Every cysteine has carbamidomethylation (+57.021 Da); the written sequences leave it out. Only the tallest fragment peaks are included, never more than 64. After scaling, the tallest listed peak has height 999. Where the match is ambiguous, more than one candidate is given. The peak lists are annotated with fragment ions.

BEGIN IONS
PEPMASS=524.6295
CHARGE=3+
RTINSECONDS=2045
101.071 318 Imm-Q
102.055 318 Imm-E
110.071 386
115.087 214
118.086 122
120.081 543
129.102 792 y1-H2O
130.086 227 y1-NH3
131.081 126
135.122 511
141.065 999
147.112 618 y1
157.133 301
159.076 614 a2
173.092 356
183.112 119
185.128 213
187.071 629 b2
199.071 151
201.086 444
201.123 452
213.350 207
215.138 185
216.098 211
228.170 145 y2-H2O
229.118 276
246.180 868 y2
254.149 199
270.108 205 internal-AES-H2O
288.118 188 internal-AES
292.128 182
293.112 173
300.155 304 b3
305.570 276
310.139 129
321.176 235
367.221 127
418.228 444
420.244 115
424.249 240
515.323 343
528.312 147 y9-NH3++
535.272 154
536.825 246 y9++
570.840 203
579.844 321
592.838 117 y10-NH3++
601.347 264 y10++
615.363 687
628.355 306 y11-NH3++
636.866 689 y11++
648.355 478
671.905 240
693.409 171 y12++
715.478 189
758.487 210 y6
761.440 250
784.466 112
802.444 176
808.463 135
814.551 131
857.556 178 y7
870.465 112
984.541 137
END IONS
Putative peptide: ADIAESQVNKLR(+0.98)VK, probability 80% / ADIAESQVN(+0.98)KLRVK, probability 10%
Measured neutral mass: 1570.867 Da

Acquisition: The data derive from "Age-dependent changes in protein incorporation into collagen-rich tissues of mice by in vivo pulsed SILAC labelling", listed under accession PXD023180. The sample is from Mus musculus. Sample conditions: treatment: pulsed SILAC heavy lysine diet. Digestion enzyme: trypsin. The technique used to fragment the peptides was HCD.